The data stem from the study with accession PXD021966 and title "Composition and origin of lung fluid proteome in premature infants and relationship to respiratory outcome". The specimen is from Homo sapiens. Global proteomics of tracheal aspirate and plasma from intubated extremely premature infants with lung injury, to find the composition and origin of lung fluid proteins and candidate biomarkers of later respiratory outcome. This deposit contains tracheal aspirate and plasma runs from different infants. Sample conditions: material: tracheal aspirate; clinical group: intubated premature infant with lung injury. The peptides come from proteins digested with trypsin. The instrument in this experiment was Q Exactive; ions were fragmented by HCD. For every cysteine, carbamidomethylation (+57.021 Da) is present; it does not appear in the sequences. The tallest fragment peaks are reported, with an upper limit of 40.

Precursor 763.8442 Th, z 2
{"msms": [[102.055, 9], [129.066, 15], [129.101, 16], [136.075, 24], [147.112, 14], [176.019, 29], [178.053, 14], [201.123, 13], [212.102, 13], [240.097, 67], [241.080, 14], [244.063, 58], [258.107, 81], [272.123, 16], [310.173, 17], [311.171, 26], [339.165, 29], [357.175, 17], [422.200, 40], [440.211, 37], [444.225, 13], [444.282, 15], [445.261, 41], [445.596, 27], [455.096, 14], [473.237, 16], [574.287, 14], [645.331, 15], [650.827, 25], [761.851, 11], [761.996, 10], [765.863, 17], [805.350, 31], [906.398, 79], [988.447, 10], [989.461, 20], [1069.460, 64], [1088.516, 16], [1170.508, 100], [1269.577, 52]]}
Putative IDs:
1. EQVTYTCATYYK | very high
Modified residues: only the fixed ones | Elemental formula: C68H99N15O23S | Precursor error: -1.3 ppm | Explained intensity: 61% | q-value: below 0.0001 | Measured neutral mass: 1525.674 Da | Order taken from the database: E1-Q2, C7-A8
Fragment annotation: 102.055: a1, 129.101: y1-H2O, 136.075: imm Y, 147.112: y1, 201.123: VT internal, 240.097: b2-H2O, 241.080: b2-NH3, 258.107: b2, 310.173: y2, 339.165: b3-H2O, 357.175: b3, 440.211: b4-H2O, 473.237: y3, 574.287: y4, 805.350: y6, 906.398: y7, 1069.460: y8, 1170.508: y9, 1269.577: y10